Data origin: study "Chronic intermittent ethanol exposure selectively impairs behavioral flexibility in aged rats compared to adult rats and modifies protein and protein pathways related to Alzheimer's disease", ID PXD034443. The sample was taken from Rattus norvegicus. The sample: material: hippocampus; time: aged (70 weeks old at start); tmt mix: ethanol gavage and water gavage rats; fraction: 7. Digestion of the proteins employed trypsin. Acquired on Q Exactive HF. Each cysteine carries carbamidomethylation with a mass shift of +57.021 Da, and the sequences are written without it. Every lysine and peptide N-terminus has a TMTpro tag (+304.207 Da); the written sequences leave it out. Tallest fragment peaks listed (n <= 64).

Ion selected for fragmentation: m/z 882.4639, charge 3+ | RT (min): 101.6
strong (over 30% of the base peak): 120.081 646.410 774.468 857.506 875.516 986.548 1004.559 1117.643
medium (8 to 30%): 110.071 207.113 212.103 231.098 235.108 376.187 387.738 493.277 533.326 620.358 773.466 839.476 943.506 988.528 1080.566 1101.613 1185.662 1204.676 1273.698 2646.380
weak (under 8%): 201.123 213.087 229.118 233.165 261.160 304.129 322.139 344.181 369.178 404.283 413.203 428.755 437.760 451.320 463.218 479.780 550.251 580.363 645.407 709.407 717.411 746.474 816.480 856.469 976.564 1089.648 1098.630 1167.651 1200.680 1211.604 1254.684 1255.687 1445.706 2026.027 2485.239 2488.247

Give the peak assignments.
451.320 y1, 580.363 y2, 709.407 y3, 856.469 y4, 943.506 y5, 1080.566 y6, 1211.604 y7, 1445.706 y9, 2026.027 y15, 404.283 b1, 620.358 b3, 717.411 b4, 816.480 b5, 988.528 b7, 1101.613 b8, 1200.680 b9, 110.071 immonium H, 120.081 immonium F

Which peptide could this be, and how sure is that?
VTDPVGDIVSFMHSFEEK, 99%

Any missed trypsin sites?
No missed cleavages.

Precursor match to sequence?
Taking 882.4641 as the calculated m/z, the error equals -0.2 ppm.

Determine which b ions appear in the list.
b1, b3, b4, b5, b7, b8 and b9.